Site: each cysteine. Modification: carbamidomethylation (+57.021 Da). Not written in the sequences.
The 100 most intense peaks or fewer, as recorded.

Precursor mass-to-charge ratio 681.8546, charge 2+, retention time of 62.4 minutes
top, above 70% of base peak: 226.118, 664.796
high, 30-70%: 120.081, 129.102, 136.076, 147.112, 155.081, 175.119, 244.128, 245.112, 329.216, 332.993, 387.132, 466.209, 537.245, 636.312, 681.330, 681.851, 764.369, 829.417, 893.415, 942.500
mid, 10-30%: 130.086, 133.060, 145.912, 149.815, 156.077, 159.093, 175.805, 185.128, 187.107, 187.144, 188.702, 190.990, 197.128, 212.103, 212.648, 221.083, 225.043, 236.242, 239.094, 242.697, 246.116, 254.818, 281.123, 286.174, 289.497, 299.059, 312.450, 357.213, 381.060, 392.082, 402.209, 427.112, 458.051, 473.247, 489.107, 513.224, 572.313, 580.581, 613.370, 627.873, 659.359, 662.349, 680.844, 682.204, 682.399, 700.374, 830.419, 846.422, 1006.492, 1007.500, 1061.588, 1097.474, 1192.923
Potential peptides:
- ATALLEQVAGSM[Oxidation]R (confident, 99%)
Bond coverage: 8 of 12; Source protein: Nesprin-3 (SYNE3, Q6ZMZ3); Position in protein: 515-527; Order taken from the database: A1-A3, G10-M12
Fragment assignments: 175.12 = y1, 466.21 = y4, 537.25 = y5, 636.31 = y6, 764.37 = y7, 893.42 = y8, 1006.49 = y9, 244.13 = b3, 357.21 = b4, 402.21 = y4-CH4SO, 473.25 = y5-CH4SO, 572.31 = y6-CH4SO, 700.37 = y7-CH4SO, 829.42 = y8-CH4SO, 942.50 = y9-CH4SO, 155.08 = b2-H2O, 226.12 = b3-H2O, 329.22 = a4, 681.85 = prec²⁺, 286.17 = internal TAL, 830.42 = y8-CH4SO iso1, 1007.50 = y9 iso1

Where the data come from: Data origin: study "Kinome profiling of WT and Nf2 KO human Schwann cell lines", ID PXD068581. organism=Homo sapiens. Conditions of this sample: strain: hTERT ipn02.3 2lambda Schwann cell line; material: cultured Schwann cells; genotype: NF2 knockout; clone: NF2 knockout clone 3; medium: DMEM with 10% fetal bovine serum; extract: multiplexed kinase inhibitor bead (MIB) enrichment. Proteolysis: trypsin. Run on Q Exactive HF, fragmented with HCD.